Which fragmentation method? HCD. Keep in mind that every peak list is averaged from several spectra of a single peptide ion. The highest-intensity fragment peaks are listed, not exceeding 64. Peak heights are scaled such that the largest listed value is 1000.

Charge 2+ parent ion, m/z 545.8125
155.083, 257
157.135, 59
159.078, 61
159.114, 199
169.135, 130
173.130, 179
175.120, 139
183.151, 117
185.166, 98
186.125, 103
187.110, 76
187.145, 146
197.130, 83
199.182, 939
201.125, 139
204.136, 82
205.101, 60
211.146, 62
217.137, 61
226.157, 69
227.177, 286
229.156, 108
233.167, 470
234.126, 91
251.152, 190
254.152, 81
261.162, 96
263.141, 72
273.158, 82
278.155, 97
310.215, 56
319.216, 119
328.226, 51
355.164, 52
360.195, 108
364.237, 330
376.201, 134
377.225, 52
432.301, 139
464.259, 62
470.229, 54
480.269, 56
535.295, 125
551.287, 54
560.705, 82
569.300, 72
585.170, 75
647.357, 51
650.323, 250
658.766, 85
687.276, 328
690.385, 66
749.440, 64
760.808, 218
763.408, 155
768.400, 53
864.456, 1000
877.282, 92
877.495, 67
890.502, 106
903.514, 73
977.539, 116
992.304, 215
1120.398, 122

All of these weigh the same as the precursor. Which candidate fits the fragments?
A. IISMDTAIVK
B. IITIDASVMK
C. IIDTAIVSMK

Select B (IITIDASVMK).

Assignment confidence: 0.99
Assigned peaks:
199.182 a2
227.177 b2
278.155 y2
310.215 b3-H2O
328.226 b3
360.195 y3-NH3
377.225 y3
464.259 y4
480.269 y9-H2O++
535.295 y5
650.323 y6
763.408 y7
864.456 y8
977.539 y9